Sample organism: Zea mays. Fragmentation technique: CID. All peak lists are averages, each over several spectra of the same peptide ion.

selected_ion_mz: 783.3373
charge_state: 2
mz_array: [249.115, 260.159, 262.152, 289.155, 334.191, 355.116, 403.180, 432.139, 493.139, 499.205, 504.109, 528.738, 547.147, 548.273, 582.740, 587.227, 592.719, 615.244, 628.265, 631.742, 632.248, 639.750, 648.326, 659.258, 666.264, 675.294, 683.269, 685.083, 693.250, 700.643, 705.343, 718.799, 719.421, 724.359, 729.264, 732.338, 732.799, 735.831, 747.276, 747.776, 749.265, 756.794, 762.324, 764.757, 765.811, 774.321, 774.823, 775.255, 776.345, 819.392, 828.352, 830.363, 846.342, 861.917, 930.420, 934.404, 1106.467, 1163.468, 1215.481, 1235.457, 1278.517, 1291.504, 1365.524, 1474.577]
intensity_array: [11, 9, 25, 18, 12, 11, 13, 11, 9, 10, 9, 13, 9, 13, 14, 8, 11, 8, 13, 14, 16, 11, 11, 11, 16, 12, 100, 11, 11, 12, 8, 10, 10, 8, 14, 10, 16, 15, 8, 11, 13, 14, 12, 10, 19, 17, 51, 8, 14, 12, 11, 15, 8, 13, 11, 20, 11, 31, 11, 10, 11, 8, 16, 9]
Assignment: TVSDGGDDNGTDVASR, probability 99%
Mods: none; Matched intensity: 46%; Residues whose order the peaks leave open: G6-D7, T11-A14, S15-R16
Matched peaks: y2 +SR 262.152; y6 648.326; y7 +G 705.343; y8 +N 819.392; y9 +D 934.404; y11 +GD 1106.467; y12 +G 1163.468; y13 +D 1278.517; y13²⁺ 639.750; y14 +S 1365.524; y14²⁺ 683.269; y15²⁺ +V 732.799; b4 403.180; b7 +GGD 632.248; b8 +D 747.276; b6-H2O 499.205; b8-H2O 729.264; b13-H2O 1215.481; a3 260.159; prec-H2O²⁺ 774.321; prec-NH3²⁺ 774.823